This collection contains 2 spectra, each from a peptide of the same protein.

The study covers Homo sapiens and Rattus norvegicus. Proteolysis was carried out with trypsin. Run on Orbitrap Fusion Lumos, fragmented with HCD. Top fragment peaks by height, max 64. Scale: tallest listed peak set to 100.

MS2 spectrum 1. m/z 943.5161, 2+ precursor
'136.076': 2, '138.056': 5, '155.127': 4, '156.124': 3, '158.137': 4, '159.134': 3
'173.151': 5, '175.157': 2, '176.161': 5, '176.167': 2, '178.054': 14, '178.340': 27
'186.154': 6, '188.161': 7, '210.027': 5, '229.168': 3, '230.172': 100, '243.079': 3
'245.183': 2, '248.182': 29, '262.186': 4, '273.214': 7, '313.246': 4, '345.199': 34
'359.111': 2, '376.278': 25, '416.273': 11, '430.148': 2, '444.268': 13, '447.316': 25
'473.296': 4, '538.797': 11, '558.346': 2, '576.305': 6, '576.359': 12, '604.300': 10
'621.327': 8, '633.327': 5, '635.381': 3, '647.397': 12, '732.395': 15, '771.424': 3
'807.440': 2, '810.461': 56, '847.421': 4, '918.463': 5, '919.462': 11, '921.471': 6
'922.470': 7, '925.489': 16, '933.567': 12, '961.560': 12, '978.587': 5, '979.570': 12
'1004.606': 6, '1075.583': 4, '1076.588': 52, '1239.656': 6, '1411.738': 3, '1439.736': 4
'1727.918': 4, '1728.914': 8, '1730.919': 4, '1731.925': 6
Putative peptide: (+229.16)-DVC(+57.02)K(+229.16)N(+0.98)YAEAK(+229.16)
Probability correct: 99%
Labelled peaks:
230.172: cleaved tag
810.461: y5
1076.588: b5
345.199: b1
447.316: y2
376.278: y1
925.489: y6
732.395: int(VC(+57.02)K(+229.16)N(+0.98))
444.268: b2
647.397: y4
576.359: y3
961.560: b4
933.567: a4
416.273: a2
538.797: b5++
604.300: b3
1239.656: b6
576.305: a3
633.327: int(C(+57.02)K(+229.16)N(+0.98))
1439.736: b8
473.296: int(K(+229.16)N(+0.98))
1411.738: a8
771.424: y9++
558.346: y3-H2O
136.076: Y immonium

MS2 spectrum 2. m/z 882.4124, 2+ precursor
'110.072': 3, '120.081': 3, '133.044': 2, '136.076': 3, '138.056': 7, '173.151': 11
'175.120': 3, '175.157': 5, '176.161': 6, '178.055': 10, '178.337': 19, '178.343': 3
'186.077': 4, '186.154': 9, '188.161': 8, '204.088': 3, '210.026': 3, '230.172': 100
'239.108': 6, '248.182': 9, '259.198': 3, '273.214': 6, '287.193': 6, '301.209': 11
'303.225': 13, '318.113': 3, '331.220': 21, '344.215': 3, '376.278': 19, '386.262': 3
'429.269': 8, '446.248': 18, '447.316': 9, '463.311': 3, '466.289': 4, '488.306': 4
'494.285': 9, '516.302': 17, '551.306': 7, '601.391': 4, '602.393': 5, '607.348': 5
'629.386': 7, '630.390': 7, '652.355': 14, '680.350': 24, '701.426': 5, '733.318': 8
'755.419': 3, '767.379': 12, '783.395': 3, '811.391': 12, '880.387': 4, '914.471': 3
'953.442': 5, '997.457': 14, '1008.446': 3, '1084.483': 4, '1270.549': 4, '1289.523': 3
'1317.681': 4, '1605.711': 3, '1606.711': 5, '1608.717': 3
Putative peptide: (+229.16)-TYGEMADC(+57.02)C(+57.02)AK(+229.16)
Probability correct: 99%
Labelled peaks:
230.172: cleaved tag
680.350: b4
331.220: b1
376.278: y1
997.457: b7
652.355: a4
303.225: a1
767.379: y4
811.391: b5
447.316: y2
494.285: b2
551.306: b3
607.348: y3
953.442: y6
466.289: a2
1270.549: y9
1084.483: y7
783.395: a5
318.113: int(GEM)
136.076: Y immonium
133.044: C(cam) immonium

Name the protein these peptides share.
Albumin (ALB, P02768, Homo sapiens).

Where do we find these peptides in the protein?
TYGEMADCCAK (107-117), DVCKNYAEAK (338-347).

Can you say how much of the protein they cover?
21 of 609 amino acid residues (3%).